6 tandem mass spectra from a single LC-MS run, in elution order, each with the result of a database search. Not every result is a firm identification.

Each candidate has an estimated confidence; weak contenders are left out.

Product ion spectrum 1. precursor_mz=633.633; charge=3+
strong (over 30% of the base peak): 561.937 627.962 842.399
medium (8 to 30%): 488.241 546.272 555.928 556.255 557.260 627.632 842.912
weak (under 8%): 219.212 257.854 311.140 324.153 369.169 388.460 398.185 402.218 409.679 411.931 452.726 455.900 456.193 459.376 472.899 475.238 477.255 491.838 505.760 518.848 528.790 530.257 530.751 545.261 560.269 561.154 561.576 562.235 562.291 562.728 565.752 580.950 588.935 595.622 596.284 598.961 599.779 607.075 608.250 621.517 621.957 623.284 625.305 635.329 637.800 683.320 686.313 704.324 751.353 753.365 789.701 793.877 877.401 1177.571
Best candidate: NTPSQH(+57.02)SHSIQHSPER (35%)
Ions assigned:
y4 488.241
y14^3+ 561.937
y15^3+ 595.622
y5 625.305
precursor-H2O^3+ 627.632
precursor-NH3^3+ 627.962
b11^2+ 637.800
y6 753.365
y13^2+ 793.877
y14^2+ 842.399
y10 1177.571

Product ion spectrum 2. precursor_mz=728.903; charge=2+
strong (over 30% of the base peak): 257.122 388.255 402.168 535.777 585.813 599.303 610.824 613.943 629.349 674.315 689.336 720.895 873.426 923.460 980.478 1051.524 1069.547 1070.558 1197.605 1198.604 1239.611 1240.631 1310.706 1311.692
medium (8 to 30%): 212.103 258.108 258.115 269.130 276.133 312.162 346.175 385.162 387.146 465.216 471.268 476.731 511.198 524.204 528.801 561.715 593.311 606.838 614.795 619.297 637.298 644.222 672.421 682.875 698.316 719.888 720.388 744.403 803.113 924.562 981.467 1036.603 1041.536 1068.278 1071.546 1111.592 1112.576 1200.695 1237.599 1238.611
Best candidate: (+57.02)-AAGFERPSPVQLK (50%)
Ions assigned:
b3 257.122
internal AGF 276.133
y3 388.255
b9-H2O^2+ 476.731
b11^2+ 599.303
y11^2+ 629.349
b6 689.336
precursor-H2O^2+ 719.888
precursor-NH3^2+ 720.388
b8 873.426
y8 924.562
b10-H2O 1051.524
b10 1069.547
b10 M+1 1070.558
b11 1197.605
y10 1200.695
b12 1310.706
y12-NH3 1311.692

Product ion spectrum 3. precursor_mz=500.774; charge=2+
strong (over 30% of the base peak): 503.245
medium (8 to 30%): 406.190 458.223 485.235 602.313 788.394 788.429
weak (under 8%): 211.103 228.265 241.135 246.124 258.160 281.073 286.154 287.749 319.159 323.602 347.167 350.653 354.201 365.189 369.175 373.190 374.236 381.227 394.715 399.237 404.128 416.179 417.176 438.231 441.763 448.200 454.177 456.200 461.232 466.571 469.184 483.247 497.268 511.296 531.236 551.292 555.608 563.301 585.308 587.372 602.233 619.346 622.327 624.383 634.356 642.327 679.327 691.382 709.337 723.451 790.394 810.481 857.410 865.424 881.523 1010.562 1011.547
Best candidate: LVWVPSD(+57.02)K (70%)
Ions assigned:
internal VW-CO 258.160
internal VW 286.154
y2 319.159
b3-H2O 381.227
b3 399.237
y3 406.190
y4-H2O 485.235
y4 503.245
y5 602.313
y6 788.394

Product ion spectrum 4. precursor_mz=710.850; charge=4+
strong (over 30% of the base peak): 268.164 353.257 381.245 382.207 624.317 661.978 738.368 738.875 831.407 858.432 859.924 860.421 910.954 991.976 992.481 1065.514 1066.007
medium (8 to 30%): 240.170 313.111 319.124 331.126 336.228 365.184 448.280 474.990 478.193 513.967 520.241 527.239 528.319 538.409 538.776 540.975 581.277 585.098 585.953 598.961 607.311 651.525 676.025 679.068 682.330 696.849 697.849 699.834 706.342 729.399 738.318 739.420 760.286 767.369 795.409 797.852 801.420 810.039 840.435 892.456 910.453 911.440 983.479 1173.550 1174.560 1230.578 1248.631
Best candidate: GPLINSEFYTGWLDHWGQPH(+57.02)STIK (65%); alternatively GPLINSEFYTGWLDH(+57.02)WGQPHSTIK (10%)
These differ only in where the modification sits.
Ions assigned (first sequence):
a3 240.170
b3 268.164
internal NSE-H2O 313.111
internal NSE 331.126
a4 353.257
b4 381.245
y4 448.280
internal NSEF 478.193
y15^3+ 607.311
y10^2+ 624.317
precursor-H2O^4+ 706.342
y12^2+ 738.368
y12^2+ M+1 738.875
y6 739.420
y13^2+ 831.407
b8-H2O 840.435
b8 858.432
y14^2+ 859.924
y14^2+ M+1 860.421
y15^2+ 910.453
y16-NH3^2+ 983.479
y16^2+ 991.976
y16^2+ M+1 992.481
y17^2+ 1065.514
y17^2+ M+1 1066.007
y19^2+ 1173.550
y20^2+ 1230.578

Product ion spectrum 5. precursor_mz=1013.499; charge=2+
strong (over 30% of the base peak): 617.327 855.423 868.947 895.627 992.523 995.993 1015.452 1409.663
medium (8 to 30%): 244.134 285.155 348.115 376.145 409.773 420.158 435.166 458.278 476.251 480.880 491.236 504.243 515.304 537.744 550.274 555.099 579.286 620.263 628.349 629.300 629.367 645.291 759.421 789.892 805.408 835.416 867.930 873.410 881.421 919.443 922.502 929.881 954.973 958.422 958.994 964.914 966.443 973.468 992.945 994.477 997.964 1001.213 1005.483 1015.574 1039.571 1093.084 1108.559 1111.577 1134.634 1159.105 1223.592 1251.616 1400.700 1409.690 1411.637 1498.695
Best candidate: GGELFLWDGEDSSFLVVR (80%)
Ions assigned:
a5 476.251
b5 504.243
b6 617.327
y14^2+ 835.416
y8 922.502
y10 1108.559
y11 1223.592
y12 1409.663

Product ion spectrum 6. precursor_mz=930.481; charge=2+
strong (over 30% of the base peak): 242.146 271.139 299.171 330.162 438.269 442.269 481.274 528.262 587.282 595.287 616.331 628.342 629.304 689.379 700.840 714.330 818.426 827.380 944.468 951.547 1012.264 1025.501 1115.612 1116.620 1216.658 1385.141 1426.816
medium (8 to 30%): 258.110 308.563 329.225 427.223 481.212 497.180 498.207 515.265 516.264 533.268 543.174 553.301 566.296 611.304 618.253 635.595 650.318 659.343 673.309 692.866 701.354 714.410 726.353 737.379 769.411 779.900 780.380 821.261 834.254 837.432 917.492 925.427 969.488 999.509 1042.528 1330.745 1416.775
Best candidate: VNQWTTNVVEQTLSQL (90%)
Ions assigned:
y3-NH3 330.162
y4-H2O 442.269
b4 528.262
b5 629.304
y6 689.379
y7 818.426
y8 917.492
b9-NH3 1025.501
b9 1042.528

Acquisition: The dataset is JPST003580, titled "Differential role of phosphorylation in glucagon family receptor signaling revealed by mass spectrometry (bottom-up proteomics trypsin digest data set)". Sample origin: Homo sapiens. The study asks which C-terminal tail residues of glucagon-family class B1 GPCRs (GCGR, GIPR, GLP-1R) become phosphorylated after agonist stimulation. In this bottom-up dataset, HEK293-derived cells transiently expressing FLAG-tagged GCGR or GIPR were stimulated for 10 min with 1 µM native peptide agonist or DMSO vehicle. In a further GCGR experiment, cells were treated with a biotinylated agonist or antagonist and the receptor was enriched on streptavidin. Receptors were immunoprecipitated or enriched and digested with trypsin for phosphopeptide quantification. Sample conditions: strain: FreeStyle 293-F; material: cells; treatment: vehicle (DMSO); time: 10 min. The protein sample was treated with trypsin for digestion.